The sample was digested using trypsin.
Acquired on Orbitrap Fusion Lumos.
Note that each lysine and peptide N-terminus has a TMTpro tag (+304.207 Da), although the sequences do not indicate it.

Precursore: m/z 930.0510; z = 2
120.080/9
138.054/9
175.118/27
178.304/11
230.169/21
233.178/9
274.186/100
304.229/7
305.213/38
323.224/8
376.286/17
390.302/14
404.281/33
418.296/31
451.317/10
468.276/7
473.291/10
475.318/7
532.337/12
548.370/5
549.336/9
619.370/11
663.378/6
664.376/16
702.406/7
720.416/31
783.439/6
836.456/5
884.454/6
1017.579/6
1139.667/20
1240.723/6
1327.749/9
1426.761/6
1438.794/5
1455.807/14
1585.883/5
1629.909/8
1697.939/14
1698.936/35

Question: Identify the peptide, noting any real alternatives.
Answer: VQSTPVTIQVIDVR - 99%

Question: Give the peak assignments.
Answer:
175.118 → y1
274.186 → y2
305.213 → tag ion
376.286 → a1
404.281 → b1
532.337 → b2
619.370 → b3
664.376 → y12++
702.406 → b4-H2O
720.416 → b4
1017.579 → b7
1139.667 → y10
1240.723 → y11
1327.749 → y12
1455.807 → y13

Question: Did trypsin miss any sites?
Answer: No missed sites.

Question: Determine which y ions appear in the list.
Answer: y1, y2, y10, y11, y12 and y13.

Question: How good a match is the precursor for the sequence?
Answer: The expected m/z is 930.0497, making the error +1.4 ppm.